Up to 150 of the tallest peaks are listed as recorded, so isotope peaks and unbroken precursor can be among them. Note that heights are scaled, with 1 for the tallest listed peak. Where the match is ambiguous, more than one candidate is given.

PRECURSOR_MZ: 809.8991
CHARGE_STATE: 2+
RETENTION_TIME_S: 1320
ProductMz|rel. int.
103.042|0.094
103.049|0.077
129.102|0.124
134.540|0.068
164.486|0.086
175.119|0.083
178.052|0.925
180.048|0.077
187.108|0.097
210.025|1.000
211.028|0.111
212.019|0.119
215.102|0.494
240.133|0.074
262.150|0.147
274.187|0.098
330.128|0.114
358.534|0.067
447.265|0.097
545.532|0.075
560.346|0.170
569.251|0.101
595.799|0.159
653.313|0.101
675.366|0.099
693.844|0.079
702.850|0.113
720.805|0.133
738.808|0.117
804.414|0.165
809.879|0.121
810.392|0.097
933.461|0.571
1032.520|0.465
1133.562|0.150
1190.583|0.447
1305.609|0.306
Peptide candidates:
#1 VDVDGTVEEDLGKSR [0.99]
Modifications: none
Chemical formula: C66H111N19O28
Theoretical neutral mass: 1617.7846 Da
Backbone bonds with an ion: 12 of 14
Protein match: Endoplasmin (HSP90B1, P14625)
Location: 25-39
Organism: Homo sapiens
Neutral mass: 1617.784 Da
Peak labels: 175.12 -> y1+; 187.11 -> a2+; 215.10 -> b2+; 262.15 -> y2+; 330.13 -> DVD internal; 447.27 -> y4+; 560.35 -> y5+; 569.25 -> b6-H2O+; 595.80 -> y11++; 653.31 -> y12++; 675.37 -> y6+; 693.84 -> y13-H2O++; 702.85 -> y13++; 804.41 -> y7+; 933.46 -> y8+; 1032.52 -> y9+; 1133.56 -> y10+; 1190.58 -> y11+; 1305.61 -> y12+

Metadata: The sample is from Homo sapiens. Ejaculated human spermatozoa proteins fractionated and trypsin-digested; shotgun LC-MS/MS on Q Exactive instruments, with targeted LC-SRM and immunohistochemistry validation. The sample: material: ejaculated spermatozoa. Tandem mass spectra were obtained by HCD.